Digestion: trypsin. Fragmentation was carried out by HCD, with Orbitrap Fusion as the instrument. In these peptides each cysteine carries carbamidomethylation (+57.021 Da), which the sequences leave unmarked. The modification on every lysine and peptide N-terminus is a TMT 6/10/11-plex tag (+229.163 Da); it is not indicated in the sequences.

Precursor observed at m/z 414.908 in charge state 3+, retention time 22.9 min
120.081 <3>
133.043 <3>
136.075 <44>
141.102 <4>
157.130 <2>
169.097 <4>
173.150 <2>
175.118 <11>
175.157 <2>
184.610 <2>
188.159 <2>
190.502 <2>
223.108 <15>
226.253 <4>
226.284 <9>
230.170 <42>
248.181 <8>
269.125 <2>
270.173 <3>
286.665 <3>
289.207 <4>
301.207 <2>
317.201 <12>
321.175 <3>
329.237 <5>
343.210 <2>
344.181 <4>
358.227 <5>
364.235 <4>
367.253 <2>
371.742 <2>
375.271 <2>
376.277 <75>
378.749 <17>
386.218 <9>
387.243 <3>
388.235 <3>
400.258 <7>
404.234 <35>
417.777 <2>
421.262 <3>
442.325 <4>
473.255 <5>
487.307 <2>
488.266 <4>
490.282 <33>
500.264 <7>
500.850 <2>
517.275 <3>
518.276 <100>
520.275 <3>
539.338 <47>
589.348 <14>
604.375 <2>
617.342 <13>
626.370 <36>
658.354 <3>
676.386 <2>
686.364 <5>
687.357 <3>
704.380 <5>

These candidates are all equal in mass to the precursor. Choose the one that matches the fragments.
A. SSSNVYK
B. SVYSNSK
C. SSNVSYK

Chosen: C (SSNVSYK). b and y ions with a match: 6 for A, 2 for B and 9 for C.

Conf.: confident
Peak identities: 376.277 y1+, 539.338 y2+, 270.173 y2++, 626.370 y3+, 317.201 b1+, 404.234 b2+, 518.276 b3+, 617.342 b4+, 704.380 b5+, 386.218 b2-H2O+, 500.264 b3-H2O+, 686.364 b5-H2O+, 687.357 b5-NH3+, 289.207 a1+, 490.282 a3+, 589.348 a4+, 676.386 a5+, 136.075 Imm-Y, 230.170 intact tag